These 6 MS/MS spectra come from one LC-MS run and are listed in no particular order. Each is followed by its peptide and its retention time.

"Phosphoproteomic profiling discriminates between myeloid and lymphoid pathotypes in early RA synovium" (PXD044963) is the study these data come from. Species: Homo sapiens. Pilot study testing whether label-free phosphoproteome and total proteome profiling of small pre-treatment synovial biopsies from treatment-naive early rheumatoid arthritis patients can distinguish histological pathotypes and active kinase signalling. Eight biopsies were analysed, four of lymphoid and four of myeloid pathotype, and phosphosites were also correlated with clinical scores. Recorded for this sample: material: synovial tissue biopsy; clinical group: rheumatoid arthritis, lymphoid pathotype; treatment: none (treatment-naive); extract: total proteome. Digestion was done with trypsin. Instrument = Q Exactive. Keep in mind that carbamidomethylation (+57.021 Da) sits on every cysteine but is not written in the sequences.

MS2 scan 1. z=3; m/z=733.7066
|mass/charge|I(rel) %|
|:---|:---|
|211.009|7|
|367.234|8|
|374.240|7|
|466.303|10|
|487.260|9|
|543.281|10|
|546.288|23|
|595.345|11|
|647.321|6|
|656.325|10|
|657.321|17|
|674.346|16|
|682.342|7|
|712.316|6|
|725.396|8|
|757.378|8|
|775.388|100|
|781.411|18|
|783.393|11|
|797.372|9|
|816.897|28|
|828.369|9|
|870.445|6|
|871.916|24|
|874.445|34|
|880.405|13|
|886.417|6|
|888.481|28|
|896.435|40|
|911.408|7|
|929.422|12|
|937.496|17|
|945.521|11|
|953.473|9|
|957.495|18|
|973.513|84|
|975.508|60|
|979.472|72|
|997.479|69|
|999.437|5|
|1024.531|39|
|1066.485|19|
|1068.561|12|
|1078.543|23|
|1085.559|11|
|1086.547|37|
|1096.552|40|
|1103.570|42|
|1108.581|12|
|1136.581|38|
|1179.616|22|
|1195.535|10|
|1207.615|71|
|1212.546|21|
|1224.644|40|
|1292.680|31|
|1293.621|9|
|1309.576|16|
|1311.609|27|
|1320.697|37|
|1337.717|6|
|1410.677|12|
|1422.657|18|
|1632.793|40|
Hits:
- VPVAVQ(deam)GEDTVQSLTQGDGVAK	0.98
Fragment annotation: 367.23 b(4); 374.24 y(4); 466.30 b(5); 543.28 y(11)-H2O++; 546.29 y(6); 595.35 b(6); 657.32 y(7)-NH3; 674.35 y(7); 757.38 y(8)-H2O; 775.39 y(8); 781.41 b(8); 888.48 y(9); 896.44 b(9); 957.50 y(10)-H2O; 975.51 y(10); 979.47 b(10)-H2O; 997.48 b(10); 1068.56 a(11); 1078.54 b(11)-H2O; 1085.56 y(11)-H2O; 1086.55 y(11)-NH3; 1096.55 b(11); 1103.57 y(11); 1293.62 b(13)-H2O
tR = 88.4 min

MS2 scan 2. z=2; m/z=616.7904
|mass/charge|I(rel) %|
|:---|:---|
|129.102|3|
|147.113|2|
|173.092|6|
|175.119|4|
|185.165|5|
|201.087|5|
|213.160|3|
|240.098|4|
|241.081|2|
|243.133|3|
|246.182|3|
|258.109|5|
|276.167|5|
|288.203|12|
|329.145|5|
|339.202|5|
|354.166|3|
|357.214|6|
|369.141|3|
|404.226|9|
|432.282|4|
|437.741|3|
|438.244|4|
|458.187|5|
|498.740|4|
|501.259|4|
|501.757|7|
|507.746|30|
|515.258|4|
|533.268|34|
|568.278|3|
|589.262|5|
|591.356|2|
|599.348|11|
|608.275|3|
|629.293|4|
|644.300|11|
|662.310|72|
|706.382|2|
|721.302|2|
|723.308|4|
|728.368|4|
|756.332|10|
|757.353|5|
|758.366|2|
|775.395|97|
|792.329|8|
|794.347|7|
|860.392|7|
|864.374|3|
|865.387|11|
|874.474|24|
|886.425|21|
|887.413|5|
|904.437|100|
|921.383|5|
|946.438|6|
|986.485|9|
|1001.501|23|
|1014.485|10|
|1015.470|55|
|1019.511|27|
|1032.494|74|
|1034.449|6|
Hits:
- AQ(deam)QELEEQTR	0.98
Fragment annotation: 173.09 a(2); 175.12 y(1); 201.09 b(2); 243.13 internal EL; 258.11 internal Q(deam)Q; 276.17 y(2); 329.15 b(3); 404.23 y(3); 458.19 b(4); 507.75 y(8)-H2O++; 515.26 y(4)-H2O; 533.27 y(4); 608.28 p-NH3++; 644.30 y(5)-H2O; 662.31 y(5); 758.37 y(6)-NH3; 775.40 y(6); 886.43 y(7)-H2O; 887.41 y(7)-NH3; 904.44 y(7); 1014.49 y(8)-H2O; 1015.47 y(8)-NH3; 1032.49 y(8)
tR = 33.8 min

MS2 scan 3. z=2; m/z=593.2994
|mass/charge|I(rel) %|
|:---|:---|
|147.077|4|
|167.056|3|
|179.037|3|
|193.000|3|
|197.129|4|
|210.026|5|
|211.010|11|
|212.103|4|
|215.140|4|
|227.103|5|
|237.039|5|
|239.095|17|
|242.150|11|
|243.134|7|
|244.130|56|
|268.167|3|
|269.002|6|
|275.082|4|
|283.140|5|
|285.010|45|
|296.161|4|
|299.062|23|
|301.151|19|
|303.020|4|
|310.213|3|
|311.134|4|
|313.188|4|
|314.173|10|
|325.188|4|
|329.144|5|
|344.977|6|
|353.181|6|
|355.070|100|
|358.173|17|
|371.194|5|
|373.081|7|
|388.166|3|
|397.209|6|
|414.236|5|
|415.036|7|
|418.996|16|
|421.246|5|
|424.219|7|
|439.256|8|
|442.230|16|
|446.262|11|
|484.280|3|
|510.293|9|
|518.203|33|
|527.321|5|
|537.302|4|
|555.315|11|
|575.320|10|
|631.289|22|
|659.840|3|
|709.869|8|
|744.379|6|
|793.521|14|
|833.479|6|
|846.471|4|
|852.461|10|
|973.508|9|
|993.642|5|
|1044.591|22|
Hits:
- GALEALLCGGPQ	0.99
Fragment annotation: 147.08 y(1); 212.10 internal GGP; 227.10 y(2)-NH3; 242.15 b(3); 244.13 y(2); 275.08 internal CGG; 283.14 y(3)-H2O; 296.16 internal ALE-H2O; 301.15 y(3); 314.17 internal ALE; 353.18 b(4)-H2O; 358.17 y(4); 371.19 b(4); 388.17 internal LCGG; 414.24 a(5); 424.22 b(5)-H2O; 442.23 b(5); 518.20 y(5); 527.32 a(6); 537.30 b(6)-H2O; 555.32 b(6); 631.29 y(6); 744.38 y(7)
tR = 110.0 min

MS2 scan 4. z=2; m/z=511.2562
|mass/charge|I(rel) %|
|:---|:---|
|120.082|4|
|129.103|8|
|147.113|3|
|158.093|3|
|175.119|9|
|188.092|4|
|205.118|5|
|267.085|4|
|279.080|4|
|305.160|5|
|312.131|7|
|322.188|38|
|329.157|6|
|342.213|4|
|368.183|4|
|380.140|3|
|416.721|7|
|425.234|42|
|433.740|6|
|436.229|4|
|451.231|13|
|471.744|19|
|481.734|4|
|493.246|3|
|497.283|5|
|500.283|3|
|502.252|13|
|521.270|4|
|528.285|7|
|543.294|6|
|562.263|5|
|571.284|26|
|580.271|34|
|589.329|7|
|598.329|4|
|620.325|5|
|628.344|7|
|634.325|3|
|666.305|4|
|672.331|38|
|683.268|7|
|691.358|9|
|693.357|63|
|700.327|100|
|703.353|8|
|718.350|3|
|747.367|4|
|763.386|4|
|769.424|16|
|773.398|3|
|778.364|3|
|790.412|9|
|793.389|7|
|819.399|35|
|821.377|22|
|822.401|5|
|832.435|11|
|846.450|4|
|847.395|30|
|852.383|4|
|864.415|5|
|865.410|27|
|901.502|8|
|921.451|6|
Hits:
- GDRLEEFR	0.99
Fragment annotation: 120.08 F immonium; 158.09 y(1)-NH3; 175.12 y(1); 305.16 y(2)-NH3; 312.13 b(3)-NH3; 322.19 y(2); 329.16 b(3); 416.72 y(6)-NH3++; 425.23 y(6)++; 451.23 y(3); 502.25 p-H2O++; 562.26 y(4)-H2O; 571.28 b(5); 580.27 y(4); 672.33 a(6); 693.36 y(5); 700.33 b(6); 819.40 a(7); 832.44 y(6)-NH3; 847.40 b(7)
tR = 46.7 min

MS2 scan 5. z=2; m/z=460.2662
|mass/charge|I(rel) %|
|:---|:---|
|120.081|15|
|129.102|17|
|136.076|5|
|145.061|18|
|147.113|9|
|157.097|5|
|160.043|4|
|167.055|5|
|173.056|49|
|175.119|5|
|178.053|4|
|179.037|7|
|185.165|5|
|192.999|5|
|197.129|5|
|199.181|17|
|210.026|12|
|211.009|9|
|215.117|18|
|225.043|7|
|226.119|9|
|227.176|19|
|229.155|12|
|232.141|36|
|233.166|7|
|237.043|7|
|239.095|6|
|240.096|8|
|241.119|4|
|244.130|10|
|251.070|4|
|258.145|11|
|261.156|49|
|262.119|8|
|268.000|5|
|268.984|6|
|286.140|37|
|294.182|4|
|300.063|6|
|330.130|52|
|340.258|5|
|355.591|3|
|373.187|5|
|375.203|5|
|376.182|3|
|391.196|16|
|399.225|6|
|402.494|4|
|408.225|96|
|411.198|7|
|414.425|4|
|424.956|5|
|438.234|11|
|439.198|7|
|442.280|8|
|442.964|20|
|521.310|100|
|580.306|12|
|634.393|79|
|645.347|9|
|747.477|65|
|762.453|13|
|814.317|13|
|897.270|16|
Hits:
- (carb)-ELLIFNK	0.90
Fragment annotation: 120.08 F immonium; 129.10 y(1)-H2O; 145.06 a(1); 147.11 y(1); 173.06 b(1); 199.18 internal LL-CO; 227.18 internal LL; 244.13 y(2)-NH3; 258.15 a(2); 261.16 y(2); 262.12 internal FN; 286.14 b(2); 340.26 internal LLI; 375.20 internal IFN; 391.20 y(3)-NH3; 399.23 b(3); 408.23 y(3); 521.31 y(4); 634.39 y(5); 747.48 y(6)
tR = 113.3 min

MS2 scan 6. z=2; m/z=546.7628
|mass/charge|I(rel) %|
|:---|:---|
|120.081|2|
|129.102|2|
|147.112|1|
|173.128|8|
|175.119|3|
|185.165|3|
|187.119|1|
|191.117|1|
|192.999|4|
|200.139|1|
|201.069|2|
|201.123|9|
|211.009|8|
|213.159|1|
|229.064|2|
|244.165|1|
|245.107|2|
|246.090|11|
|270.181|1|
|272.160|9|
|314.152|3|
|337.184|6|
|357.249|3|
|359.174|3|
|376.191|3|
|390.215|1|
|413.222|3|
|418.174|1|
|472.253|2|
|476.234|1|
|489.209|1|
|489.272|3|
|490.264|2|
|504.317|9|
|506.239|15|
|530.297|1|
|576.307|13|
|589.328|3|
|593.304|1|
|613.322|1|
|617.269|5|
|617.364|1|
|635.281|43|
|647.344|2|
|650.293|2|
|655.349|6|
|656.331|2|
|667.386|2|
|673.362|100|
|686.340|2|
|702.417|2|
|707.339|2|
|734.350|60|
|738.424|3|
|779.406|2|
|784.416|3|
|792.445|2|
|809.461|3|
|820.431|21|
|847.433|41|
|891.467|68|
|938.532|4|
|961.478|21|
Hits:
- MNIVEAMER	0.99
Fragment annotation: 175.12 y(1); 229.06 b(2)-NH3; 245.11 y(4)-NH3++; 246.09 b(2); 359.17 b(3); 418.17 y(3)-NH3; 489.21 y(4)-NH3; 506.24 y(4); 617.27 y(5)-H2O; 635.28 y(5); 734.35 y(6); 847.43 y(7); 961.48 y(8)
tR = 80.1 min